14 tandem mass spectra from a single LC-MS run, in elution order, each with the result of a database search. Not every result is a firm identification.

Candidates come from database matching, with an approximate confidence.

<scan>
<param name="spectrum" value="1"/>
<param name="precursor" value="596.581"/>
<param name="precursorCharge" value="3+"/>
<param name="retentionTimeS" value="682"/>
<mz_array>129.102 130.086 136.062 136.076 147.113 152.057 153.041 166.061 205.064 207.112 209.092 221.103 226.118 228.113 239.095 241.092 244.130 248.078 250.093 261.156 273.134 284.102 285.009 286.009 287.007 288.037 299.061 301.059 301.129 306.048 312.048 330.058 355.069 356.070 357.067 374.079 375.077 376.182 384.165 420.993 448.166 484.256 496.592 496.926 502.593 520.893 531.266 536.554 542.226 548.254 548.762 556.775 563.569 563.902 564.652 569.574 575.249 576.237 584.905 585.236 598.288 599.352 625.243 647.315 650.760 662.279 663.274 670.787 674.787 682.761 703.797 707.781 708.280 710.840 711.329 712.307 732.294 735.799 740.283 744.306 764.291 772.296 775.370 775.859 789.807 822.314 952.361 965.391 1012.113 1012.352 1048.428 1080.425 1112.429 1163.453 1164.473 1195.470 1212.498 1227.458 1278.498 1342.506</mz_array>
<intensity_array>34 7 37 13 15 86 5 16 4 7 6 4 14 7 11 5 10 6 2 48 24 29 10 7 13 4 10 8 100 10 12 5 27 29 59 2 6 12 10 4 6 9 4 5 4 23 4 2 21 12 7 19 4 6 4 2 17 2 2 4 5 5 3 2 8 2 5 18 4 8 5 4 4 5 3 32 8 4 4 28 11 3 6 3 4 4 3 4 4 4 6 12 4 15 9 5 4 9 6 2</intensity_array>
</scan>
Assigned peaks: [(129.102, "y1-H2O"), (130.086, "y1-NH3"), (136.076, "Y immonium"), (147.113, "y1"), (244.130, "y2-NH3"), (261.156, "y2"), (273.134, "a2"), (301.129, "b2"), (376.182, "y3"), (384.165, "y6^2"), (448.166, "b3"), (542.226, "y14^3"), (575.249, "parent-CH4SO^3"), (662.279, "y12-NH3^2"), (670.787, "y12^2"), (712.307, "y13-CH4SO^2"), (735.799, "y13-NH3^2"), (744.306, "y13^2"), (764.291, "b13^2")]
Leading candidate: YHM(+15.99)GASSDREFDDNK
Estimated confidence: 0.99
Molecular formula: C73H106N22O29S
Calculated monoisotopic mass: 1786.7217 Da
Measured neutral mass: 1786.721 Da
Order not fixed by the main ion series: G4-R9, E10-D12

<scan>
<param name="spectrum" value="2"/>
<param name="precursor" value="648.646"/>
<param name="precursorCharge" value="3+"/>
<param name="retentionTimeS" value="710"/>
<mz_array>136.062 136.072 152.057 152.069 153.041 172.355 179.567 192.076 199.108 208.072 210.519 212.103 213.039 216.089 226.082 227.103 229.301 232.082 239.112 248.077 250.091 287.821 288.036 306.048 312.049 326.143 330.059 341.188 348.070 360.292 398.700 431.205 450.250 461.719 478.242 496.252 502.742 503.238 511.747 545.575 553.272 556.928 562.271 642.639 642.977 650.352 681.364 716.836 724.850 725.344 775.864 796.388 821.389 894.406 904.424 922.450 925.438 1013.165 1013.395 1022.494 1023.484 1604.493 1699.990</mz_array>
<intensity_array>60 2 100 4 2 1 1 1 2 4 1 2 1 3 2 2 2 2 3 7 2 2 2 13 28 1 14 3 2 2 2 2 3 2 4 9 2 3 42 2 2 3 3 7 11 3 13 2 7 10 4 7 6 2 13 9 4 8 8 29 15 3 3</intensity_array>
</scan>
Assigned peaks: [(326.143, "internal PNGG"), (341.188, "y5^2"), (398.700, "y6^2"), (461.719, "b10^2"), (478.242, "b5-H2O"), (496.252, "b5"), (502.742, "y8-H2O^2"), (503.238, "y8-NH3^2"), (511.747, "y8^2"), (553.272, "y9-H2O^2"), (562.271, "y9^2"), (642.639, "parent-H2O^3"), (642.977, "parent-NH3^3"), (681.364, "y5"), (724.850, "y13^2"), (796.388, "y6"), (821.389, "b9"), (894.406, "y16^2"), (904.424, "b10-H2O"), (922.450, "b10"), (925.438, "y7"), (1022.494, "y8")]
Leading candidate: VGTHTPNGGTPEDYRTNK
Estimated confidence: 0.90
Molecular formula: C81H126N26O30
Calculated monoisotopic mass: 1942.9133 Da
Measured neutral mass: 1942.916 Da
Order not fixed by the main ion series: V1-G2, T3-T5, P6-G9, Y14-K18

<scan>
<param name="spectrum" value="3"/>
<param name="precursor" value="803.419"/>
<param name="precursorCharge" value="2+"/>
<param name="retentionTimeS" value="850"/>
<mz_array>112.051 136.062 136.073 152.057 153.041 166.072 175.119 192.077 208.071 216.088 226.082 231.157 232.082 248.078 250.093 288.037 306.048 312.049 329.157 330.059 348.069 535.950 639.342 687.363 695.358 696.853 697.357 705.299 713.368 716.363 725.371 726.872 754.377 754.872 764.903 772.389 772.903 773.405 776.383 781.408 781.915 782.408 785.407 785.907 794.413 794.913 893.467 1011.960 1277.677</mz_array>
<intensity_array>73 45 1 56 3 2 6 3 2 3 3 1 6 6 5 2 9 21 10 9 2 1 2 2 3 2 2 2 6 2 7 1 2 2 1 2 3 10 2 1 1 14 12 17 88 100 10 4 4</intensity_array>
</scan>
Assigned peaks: [(175.119, "y1"), (329.157, "b3"), (639.342, "y12^2"), (695.358, "b6-H2O"), (696.853, "y13^2"), (697.357, "y13^2 isotope"), (713.368, "b6"), (716.363, "b14^2"), (794.413, "parent-H2O^2"), (794.913, "parent-NH3^2"), (893.467, "y9"), (1277.677, "y12")]
Leading candidate: GRDRLDSATSTSALR
Estimated confidence: 0.90
Molecular formula: C63H112N24O25
Calculated monoisotopic mass: 1604.8230 Da
Measured neutral mass: 1604.823 Da
Order not fixed by the main ion series: G1-R2, R4-D6, S7-L14

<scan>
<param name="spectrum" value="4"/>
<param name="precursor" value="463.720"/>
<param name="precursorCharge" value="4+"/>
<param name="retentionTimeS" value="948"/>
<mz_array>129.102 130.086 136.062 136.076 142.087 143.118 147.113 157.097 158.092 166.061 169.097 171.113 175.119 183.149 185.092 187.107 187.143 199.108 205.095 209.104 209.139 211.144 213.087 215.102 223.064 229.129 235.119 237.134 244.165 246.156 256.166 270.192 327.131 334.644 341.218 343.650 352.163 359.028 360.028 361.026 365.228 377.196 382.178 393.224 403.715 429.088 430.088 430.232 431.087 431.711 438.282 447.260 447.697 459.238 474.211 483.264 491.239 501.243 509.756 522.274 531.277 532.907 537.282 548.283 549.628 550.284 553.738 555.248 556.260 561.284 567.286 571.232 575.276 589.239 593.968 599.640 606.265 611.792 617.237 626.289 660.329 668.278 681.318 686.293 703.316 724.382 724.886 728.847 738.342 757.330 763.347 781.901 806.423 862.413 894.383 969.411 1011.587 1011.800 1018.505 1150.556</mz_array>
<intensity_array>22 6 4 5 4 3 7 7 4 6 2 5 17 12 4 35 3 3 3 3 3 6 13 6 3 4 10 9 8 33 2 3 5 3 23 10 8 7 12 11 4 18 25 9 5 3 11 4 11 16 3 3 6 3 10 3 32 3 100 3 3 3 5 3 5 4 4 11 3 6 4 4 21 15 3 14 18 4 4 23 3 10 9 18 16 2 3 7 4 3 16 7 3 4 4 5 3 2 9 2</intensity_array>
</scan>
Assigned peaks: [(129.102, "a2"), (157.097, "b2"), (158.092, "y1-NH3"), (175.119, "y1"), (185.092, "internal PD-CO"), (209.104, "internal HA"), (209.139, "internal VH-CO"), (213.087, "internal PD"), (229.129, "y2-NH3"), (237.134, "internal VH"), (246.156, "y2"), (256.166, "b3"), (327.131, "internal PDN"), (343.650, "y6-NH3^2"), (352.163, "y6^2"), (365.228, "a4"), (377.196, "y3"), (393.224, "b4"), (403.715, "b8^2"), (474.211, "y4-NH3"), (491.239, "y4"), (501.243, "b10-NH3^2"), (509.756, "b10^2"), (532.907, "y14^3"), (575.276, "b11^2"), (589.239, "y5-NH3"), (606.265, "y5"), (681.318, "b13^2"), (686.293, "y6-NH3"), (703.316, "y6"), (738.342, "b14^2"), (806.423, "b8"), (1018.505, "b10")]
Leading candidate: GVVHAGREPDMPDNMAR
Estimated confidence: 0.99
Molecular formula: C75H122N26O25S2
Calculated monoisotopic mass: 1850.8516 Da
Measured neutral mass: 1850.851 Da
Order not fixed by the main ion series: G1-V2, A5-E8, P9-D10

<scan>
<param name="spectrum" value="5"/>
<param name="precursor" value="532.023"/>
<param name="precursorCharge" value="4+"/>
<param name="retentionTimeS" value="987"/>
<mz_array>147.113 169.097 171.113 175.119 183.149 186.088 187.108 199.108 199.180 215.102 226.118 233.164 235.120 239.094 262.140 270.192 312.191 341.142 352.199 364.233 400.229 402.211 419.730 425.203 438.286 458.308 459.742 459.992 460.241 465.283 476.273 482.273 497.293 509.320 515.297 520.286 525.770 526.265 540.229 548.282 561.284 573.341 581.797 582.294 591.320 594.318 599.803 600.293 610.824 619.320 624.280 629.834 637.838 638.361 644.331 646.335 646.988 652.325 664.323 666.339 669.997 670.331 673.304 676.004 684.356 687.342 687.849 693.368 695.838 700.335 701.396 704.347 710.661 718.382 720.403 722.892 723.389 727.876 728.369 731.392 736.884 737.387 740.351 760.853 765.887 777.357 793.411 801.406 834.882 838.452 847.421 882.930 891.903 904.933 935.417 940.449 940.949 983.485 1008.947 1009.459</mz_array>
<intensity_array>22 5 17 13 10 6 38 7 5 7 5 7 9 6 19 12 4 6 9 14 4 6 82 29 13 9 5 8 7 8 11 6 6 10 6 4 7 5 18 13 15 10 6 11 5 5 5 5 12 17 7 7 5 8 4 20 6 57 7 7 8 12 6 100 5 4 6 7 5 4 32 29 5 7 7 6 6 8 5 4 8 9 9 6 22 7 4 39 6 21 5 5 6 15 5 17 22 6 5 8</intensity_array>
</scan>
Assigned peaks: [(147.113, "y1"), (171.113, "b2"), (262.140, "y2"), (425.203, "y3"), (482.273, "internal RVEP"), (540.229, "y4"), (548.282, "internal YRVE"), (652.325, "y16^3"), (676.004, "y17^3"), (684.356, "b12-H2O^2"), (693.368, "b12^2"), (695.838, "y12-NH3^2"), (704.347, "y12^2"), (718.382, "b6"), (727.876, "b13-H2O^2"), (728.369, "b13-NH3^2"), (736.884, "b13^2"), (737.387, "b13^2 isotope"), (740.351, "y6")]
Leading candidate: VAYRVEPTRQGQSLDYDK
Estimated confidence: 0.98
Molecular formula: C92H145N27O31
Calculated monoisotopic mass: 2124.0600 Da
Measured neutral mass: 2124.063 Da
Order not fixed by the main ion series: Y3-E6, P7-Q12
Looks chimeric with: LLHQDLAVR (2+), giving y1 175.119, b3 364.233, y4 458.308, y6 701.396, b6 720.403, y7 838.452

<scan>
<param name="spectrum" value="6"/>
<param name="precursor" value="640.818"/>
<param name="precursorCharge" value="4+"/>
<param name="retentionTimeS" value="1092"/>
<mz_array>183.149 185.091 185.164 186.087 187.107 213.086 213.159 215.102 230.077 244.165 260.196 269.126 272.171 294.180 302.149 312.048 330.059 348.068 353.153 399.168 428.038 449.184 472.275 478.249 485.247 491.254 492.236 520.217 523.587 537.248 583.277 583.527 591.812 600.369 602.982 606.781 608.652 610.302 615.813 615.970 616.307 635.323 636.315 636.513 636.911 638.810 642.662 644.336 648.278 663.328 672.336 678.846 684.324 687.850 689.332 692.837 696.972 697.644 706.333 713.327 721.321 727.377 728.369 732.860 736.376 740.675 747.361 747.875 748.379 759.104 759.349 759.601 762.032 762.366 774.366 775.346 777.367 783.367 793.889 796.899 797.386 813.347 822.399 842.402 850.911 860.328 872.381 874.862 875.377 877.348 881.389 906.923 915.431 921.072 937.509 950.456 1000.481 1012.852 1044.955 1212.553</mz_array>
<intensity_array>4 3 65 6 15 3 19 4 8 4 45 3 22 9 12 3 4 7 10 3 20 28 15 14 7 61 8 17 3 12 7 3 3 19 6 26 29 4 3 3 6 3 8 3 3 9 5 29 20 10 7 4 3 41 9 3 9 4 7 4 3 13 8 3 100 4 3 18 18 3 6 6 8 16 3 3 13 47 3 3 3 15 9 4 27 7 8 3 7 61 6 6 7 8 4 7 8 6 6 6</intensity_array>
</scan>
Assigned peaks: [(185.091, "internal PS"), (185.164, "a2"), (186.087, "internal QG"), (213.086, "internal DP"), (213.159, "b2"), (230.077, "internal GGD"), (260.196, "y2"), (302.149, "internal PGF"), (449.184, "internal PGFM(+15.99)"), (472.275, "y4"), (491.254, "y15^3"), (520.217, "internal PGFM(+15.99)A"), (600.369, "y5"), (610.302, "y19^3"), (635.323, "y13-H2O^2"), (636.315, "parent-H2O^4"), (644.336, "y13^2"), (648.278, "internal PGFM(+15.99)AQ"), (678.846, "y14-H2O^2"), (687.850, "y14^2"), (727.377, "y15-H2O^2"), (736.376, "y15^2"), (783.367, "y24^3"), (793.889, "y16^2"), (822.399, "y17^2"), (842.402, "b18-H2O^2"), (850.911, "y18^2"), (950.456, "y20^2")]
Leading candidate: VIPGFM(+15.99)AQGGDPSGTGRGGSDKPDLK
Estimated confidence: 0.90
Molecular formula: C108H174N32O38S
Calculated monoisotopic mass: 2559.2388 Da
Measured neutral mass: 2559.243 Da
Order not fixed by the main ion series: V1-I2, P3-M6, G14-D21, P23-D24, L25-K26

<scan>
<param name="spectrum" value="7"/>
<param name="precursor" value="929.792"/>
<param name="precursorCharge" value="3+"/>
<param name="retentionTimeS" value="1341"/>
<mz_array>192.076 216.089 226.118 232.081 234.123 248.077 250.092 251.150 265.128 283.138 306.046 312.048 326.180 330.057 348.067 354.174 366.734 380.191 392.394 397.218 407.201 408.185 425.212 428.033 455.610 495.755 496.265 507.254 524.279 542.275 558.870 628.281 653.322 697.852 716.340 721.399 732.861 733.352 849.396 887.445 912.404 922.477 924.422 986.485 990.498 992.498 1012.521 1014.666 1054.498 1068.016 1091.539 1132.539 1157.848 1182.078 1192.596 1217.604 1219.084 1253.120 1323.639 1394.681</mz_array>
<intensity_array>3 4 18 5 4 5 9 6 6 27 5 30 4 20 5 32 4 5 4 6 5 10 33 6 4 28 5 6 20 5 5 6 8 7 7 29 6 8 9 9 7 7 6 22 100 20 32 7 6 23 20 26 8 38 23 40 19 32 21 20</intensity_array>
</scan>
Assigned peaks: [(226.118, "internal PQ"), (265.128, "b3-H2O"), (283.138, "b3"), (326.180, "a4"), (354.174, "b4"), (397.218, "a5"), (407.201, "b5-H2O"), (408.185, "b5-NH3"), (425.212, "b5"), (495.755, "y9^2"), (507.254, "b6-NH3"), (524.279, "b6"), (653.322, "b7"), (721.399, "y6"), (732.861, "b16^2"), (986.485, "y20^2"), (990.498, "y9"), (1068.016, "y21^2"), (1091.539, "y10"), (1132.539, "y22^2"), (1182.078, "y23^2"), (1192.596, "y11"), (1217.604, "y24^2"), (1253.120, "y25^2"), (1323.639, "y12"), (1394.681, "y13")]
Leading candidate: GPQAAVEYGAAHGALAMTTPGDTSMVRK
Estimated confidence: 0.90
Molecular formula: C118H191N35O39S2
Calculated monoisotopic mass: 2786.3480 Da
Measured neutral mass: 2786.354 Da
Order not fixed by the main ion series: G1-Q3, G9-L15, P20-D22, T23-K28

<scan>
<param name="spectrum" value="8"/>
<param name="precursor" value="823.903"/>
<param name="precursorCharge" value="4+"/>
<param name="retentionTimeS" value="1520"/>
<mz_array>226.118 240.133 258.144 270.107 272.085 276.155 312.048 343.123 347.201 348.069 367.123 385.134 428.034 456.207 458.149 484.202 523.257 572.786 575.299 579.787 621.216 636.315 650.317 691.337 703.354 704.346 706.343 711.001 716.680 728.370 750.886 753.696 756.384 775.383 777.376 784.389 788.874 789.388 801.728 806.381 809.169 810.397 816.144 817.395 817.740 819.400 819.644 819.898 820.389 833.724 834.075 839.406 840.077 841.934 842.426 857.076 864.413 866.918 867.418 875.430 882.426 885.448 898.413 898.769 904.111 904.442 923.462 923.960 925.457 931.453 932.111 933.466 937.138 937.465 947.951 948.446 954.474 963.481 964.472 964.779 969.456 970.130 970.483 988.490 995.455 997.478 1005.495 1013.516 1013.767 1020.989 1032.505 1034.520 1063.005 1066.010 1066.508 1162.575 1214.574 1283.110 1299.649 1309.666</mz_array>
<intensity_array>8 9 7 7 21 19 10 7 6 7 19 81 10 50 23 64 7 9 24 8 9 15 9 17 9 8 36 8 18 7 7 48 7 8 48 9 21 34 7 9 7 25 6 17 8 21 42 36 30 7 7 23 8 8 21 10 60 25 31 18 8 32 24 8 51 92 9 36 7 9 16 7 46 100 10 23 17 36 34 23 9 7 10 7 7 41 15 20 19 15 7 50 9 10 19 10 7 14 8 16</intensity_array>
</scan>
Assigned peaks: [(258.144, "y2-H2O"), (270.107, "b3"), (276.155, "y2"), (367.123, "b4-H2O"), (385.134, "b4"), (456.207, "a5"), (484.202, "b5"), (572.786, "y11-H2O^2"), (575.299, "y5"), (636.315, "y18^3"), (650.317, "y12^2"), (691.337, "y13-NH3^2"), (706.343, "y6"), (711.001, "b21^3"), (753.696, "b22^3"), (777.376, "y7"), (810.397, "b24^3"), (819.400, "parent-H2O^4"), (819.644, "parent-NH3^4"), (819.898, "parent-NH3^4 isotope"), (839.406, "b25^3"), (841.934, "y16^2"), (864.413, "y8"), (885.448, "y17^2"), (898.413, "b18^2"), (904.111, "y26^3"), (904.442, "y26^3 isotope"), (937.138, "y27^3"), (937.465, "y27^3 isotope"), (947.951, "b19^2"), (963.481, "y9"), (988.490, "b20-H2O^2"), (997.478, "b20^2"), (1034.520, "y10"), (1066.010, "b21^2"), (1066.508, "b21^2 isotope"), (1162.575, "y11"), (1214.574, "b12"), (1299.649, "y12")]
Leading candidate: (-17.03)-QASDVVSTTRGEATHSGQVVHQAVSAMGEIEK
Estimated confidence: 0.99
Molecular formula: C136H222N42O51S
Calculated monoisotopic mass: 3291.5790 Da
Measured neutral mass: 3291.583 Da
Order not fixed by the main ion series: Q1-S3, S7-E12, A13-T14, G17-Q18, G28-I30, E31-K32

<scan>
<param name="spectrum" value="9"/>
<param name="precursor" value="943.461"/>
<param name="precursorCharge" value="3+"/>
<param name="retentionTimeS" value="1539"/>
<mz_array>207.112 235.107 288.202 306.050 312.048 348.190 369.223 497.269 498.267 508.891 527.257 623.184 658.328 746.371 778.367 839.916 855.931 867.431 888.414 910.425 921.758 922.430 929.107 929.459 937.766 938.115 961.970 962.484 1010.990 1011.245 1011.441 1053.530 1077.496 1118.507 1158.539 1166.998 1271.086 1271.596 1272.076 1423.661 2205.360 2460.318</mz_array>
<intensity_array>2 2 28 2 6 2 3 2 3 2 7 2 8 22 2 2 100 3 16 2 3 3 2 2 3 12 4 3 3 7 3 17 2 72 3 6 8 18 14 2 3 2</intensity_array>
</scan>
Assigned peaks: [(207.112, "a2"), (235.107, "b2"), (288.202, "y2"), (348.190, "b3"), (497.269, "y4-NH3"), (658.328, "internal PAARFD"), (855.931, "y15^2"), (888.414, "b16^2"), (961.970, "y17^2"), (1053.530, "y9"), (1118.507, "b10"), (1271.086, "b23^2"), (1271.596, "b23^2 isotope")]
Leading candidate: AYLEDGTRPDPAARFDGTFAYPELR
Estimated confidence: 0.90
Molecular formula: C127H186N34O40
Calculated monoisotopic mass: 2827.3566 Da
Measured neutral mass: 2827.361 Da
Order not fixed by the main ion series: A1-Y2, E4-R8, P9-D10, P11-D16, G17-E23, L24-R25

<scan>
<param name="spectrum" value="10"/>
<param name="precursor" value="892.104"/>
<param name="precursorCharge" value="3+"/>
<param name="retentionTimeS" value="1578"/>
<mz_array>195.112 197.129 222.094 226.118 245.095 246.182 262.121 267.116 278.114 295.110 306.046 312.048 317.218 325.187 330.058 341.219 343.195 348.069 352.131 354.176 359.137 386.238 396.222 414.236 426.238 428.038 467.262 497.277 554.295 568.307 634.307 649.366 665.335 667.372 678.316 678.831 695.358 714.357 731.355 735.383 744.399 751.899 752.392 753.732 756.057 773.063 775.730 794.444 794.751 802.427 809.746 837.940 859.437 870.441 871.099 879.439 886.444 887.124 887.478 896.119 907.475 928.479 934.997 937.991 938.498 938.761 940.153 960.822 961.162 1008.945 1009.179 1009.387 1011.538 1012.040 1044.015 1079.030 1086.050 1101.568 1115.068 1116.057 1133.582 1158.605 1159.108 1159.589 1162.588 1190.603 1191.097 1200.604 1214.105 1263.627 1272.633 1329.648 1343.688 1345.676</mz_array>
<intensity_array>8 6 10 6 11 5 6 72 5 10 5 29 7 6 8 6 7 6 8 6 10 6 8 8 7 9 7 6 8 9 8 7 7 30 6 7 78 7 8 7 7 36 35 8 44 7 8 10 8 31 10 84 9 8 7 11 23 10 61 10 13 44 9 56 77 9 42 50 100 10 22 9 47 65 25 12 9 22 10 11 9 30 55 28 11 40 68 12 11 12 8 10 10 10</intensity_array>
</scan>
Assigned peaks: [(267.116, "a2"), (278.114, "internal YGG"), (295.110, "b2"), (352.131, "b3"), (359.137, "internal GGPM(+15.99)"), (695.358, "y12^2"), (751.899, "y13^2"), (752.392, "y6"), (802.427, "y14^2"), (837.940, "y15^2"), (887.478, "y16^2"), (937.991, "y17^2"), (938.498, "y17^2 isotope"), (1011.538, "y18^2"), (1012.040, "y18^2 isotope"), (1133.582, "y20^2"), (1158.605, "y22-CH4SO^2"), (1159.108, "y22-CH4SO^2 isotope"), (1190.603, "y22^2"), (1191.097, "y22^2 isotope"), (1263.627, "y23-NH3^2")]
Leading candidate: MYGGPM(+15.99)FTVATLPPTRADYETALR
Estimated confidence: 0.90
Molecular formula: C119H184N30O36S2
Calculated monoisotopic mass: 2673.2931 Da
Measured neutral mass: 2673.290 Da
Order not fixed by the main ion series: M1-Y2, P5-M6, P13-D18, Y19-R24

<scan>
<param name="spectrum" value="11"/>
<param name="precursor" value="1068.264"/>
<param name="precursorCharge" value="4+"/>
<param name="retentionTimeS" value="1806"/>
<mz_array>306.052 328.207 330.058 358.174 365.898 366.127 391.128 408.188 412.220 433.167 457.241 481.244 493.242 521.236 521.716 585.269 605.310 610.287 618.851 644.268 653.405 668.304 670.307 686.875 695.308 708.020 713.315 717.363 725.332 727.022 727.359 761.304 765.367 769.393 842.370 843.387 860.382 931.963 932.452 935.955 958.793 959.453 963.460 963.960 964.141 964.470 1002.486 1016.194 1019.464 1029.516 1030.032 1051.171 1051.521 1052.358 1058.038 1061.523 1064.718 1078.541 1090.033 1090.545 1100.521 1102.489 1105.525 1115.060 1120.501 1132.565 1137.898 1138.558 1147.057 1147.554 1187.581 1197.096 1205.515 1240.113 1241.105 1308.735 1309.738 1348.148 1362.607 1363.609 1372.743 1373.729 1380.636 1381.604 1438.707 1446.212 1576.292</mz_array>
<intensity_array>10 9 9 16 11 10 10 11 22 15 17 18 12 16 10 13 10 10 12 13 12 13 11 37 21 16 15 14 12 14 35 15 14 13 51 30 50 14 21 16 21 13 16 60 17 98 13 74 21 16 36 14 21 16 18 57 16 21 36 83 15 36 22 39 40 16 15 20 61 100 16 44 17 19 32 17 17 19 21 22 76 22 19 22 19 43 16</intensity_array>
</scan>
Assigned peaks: [(358.174, "internal PYP"), (366.127, "internal YSD"), (391.128, "internal GGM(+15.99)E"), (408.188, "internal FPY"), (412.220, "internal PVSQ"), (457.241, "internal PYPV"), (493.242, "internal FTFP"), (521.236, "internal PYPY"), (653.405, "y6"), (686.875, "y12^2"), (695.308, "b6-H2O"), (708.020, "y19^3"), (713.315, "b6"), (717.363, "internal PYPYPV"), (727.022, "y20^3"), (727.359, "y20^3 isotope"), (842.370, "b7-H2O"), (860.382, "b7"), (963.460, "y17^2"), (964.141, "y27^3"), (1058.038, "y20-CH4SO^2"), (1061.523, "y19^2"), (1090.033, "y20^2"), (1102.489, "b9-H2O"), (1115.060, "y21-CH4SO^2"), (1120.501, "b9"), (1138.558, "y21-NH3^2"), (1147.057, "y21^2"), (1147.554, "y21^2 isotope"), (1187.581, "y22-H2O^2"), (1240.113, "y23^2"), (1308.735, "y12-CH4SO"), (1309.738, "y12-CH4SO isotope"), (1362.607, "b11-H2O"), (1363.609, "b11-H2O isotope"), (1372.743, "y12"), (1380.636, "b11")]
Leading candidate: VYSDFTFPYPYPVSQSVNGPVGGM(+15.99)EYPM(+15.99)ITFNGPRPVK
Estimated confidence: 0.90
Molecular formula: C198H285N45O57S2
Calculated monoisotopic mass: 4269.0227 Da
Measured neutral mass: 4269.027 Da
Order not fixed by the main ion series: V1-T6, P8-Y9, P10-Y11, P12-Q15, S16-V17, P20-V21, G22-Y26, P27-N32, G33-K38

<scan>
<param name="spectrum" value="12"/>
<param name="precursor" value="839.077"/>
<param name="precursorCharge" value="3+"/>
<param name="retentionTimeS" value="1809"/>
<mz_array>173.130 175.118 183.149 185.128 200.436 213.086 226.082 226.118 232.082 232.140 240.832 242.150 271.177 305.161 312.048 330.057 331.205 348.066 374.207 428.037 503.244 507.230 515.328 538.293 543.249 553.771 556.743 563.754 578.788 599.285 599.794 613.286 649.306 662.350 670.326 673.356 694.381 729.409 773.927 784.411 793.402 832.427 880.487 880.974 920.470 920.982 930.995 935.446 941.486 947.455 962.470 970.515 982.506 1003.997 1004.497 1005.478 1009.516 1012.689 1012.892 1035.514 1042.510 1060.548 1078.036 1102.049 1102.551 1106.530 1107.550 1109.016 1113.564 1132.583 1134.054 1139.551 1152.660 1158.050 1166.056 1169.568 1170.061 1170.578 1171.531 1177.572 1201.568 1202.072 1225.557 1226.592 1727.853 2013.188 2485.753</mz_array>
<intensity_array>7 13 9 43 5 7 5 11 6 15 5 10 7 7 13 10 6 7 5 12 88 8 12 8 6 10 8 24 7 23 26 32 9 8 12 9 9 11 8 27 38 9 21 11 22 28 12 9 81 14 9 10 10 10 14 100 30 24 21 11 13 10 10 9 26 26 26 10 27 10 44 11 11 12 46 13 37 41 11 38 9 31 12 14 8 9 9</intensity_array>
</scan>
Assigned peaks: [(175.118, "y1"), (185.128, "b2"), (232.140, "y2"), (242.150, "b3"), (331.205, "y3"), (503.244, "y9^2"), (515.328, "y5"), (553.771, "y10^2"), (563.754, "b10^2"), (613.286, "b11^2"), (729.409, "y7-CH4SO"), (793.402, "y7"), (941.486, "y9-CH4SO"), (1005.478, "y9"), (1106.530, "y10"), (1109.016, "y19^2"), (1113.564, "y11-CH4SO"), (1134.054, "y21-CH4SO^2"), (1166.056, "y21^2"), (1169.568, "y22-CH4SO^2"), (1177.572, "y11"), (1201.568, "y22^2"), (1225.557, "b11")]
Leading candidate: IAGGFM(+15.99)DFDRVIATPDMM(+15.99)ALVGR
Estimated confidence: 0.60
Not ruled out: IAGGFM(+15.99)DFDRVIATPDM(+15.99)MALVGR (0.40)
Measured neutral mass: 2514.209 Da

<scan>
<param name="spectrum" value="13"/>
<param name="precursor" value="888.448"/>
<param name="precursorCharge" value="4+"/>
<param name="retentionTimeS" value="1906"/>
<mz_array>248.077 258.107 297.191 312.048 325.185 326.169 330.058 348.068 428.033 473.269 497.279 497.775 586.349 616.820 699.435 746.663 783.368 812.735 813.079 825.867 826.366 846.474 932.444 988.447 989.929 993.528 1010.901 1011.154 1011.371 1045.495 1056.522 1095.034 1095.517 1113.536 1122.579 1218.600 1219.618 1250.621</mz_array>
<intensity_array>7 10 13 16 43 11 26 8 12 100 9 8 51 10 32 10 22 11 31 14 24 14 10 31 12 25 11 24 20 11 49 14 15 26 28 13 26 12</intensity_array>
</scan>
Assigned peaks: [(325.185, "internal NPI"), (326.169, "internal PID"), (473.269, "y5"), (497.279, "y9^2"), (586.349, "y6"), (616.820, "y11-H2O^2"), (699.435, "y7"), (846.474, "y8"), (993.528, "y9"), (1113.536, "y31^3"), (1122.579, "y10"), (1250.621, "y11")]
Leading candidate: VLPTPMM(+15.99)NIINGGAHADNPIDIQEFM(+15.99)ILPTGAK
Estimated confidence: 0.45
Not ruled out: VLPTPM(+15.99)MNIINGGAHADNPIDIQEFM(+15.99)ILPTGAK (0.45)
Measured neutral mass: 3549.763 Da

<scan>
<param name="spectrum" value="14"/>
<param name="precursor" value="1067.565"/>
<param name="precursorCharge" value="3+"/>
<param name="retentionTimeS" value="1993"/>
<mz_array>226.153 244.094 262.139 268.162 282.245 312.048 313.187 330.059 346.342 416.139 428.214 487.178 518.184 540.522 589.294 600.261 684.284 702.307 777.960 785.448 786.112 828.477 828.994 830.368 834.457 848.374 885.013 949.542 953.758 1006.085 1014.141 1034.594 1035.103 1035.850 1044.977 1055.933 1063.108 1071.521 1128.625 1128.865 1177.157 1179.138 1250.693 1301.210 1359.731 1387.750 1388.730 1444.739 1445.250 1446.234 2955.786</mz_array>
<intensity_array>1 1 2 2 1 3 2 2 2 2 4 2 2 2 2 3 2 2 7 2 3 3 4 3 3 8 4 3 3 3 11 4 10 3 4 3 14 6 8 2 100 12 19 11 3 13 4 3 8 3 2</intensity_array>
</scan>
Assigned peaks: [(244.094, "internal QD"), (268.162, "internal LPG"), (313.187, "b3"), (416.139, "internal QDGD"), (428.214, "b4"), (600.261, "b6"), (684.284, "b7-NH3"), (777.960, "y15^2"), (828.477, "y16^2"), (830.368, "b8-H2O"), (848.374, "b8"), (885.013, "y17^2"), (949.542, "y18^2"), (1006.085, "y19^2"), (1034.594, "y20^2"), (1063.108, "y21^2"), (1128.625, "y22^2"), (1177.157, "y23^2"), (1250.693, "y24^2"), (1301.210, "y25^2"), (1444.739, "y28^2"), (1445.250, "y28^2 isotope")]
Leading candidate: LAQDGDTFPMGGLEITPIALTGRLPGAVAYR
Estimated confidence: 0.90
Molecular formula: C143H230N38O43S
Calculated monoisotopic mass: 3199.6700 Da
Measured neutral mass: 3199.673 Da
Order not fixed by the main ion series: L1-Q3, G5-D6, P17-R31

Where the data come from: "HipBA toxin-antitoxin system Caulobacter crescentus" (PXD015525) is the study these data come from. The biological material was derived from Caulobacter vibrioides NA1000. Cells lysed by pressure disruption, TCA/acetone protein precipitation, Lys-C/trypsin digestion, SCX fractionation, Fe-IMAC phosphopeptide enrichment; nano-LC C18 reversed phase, Q Exactive data-dependent MS/MS, positive mode. Sample conditions: strain: NA1000; material: cells; genotype: wild type; time: exponential phase; medium: PYE; extract: SCX fraction, IMAC phosphopeptide enrichment. The protein sample was treated with trypsin for digestion. How were the spectra acquired? On Q Exactive, using HCD.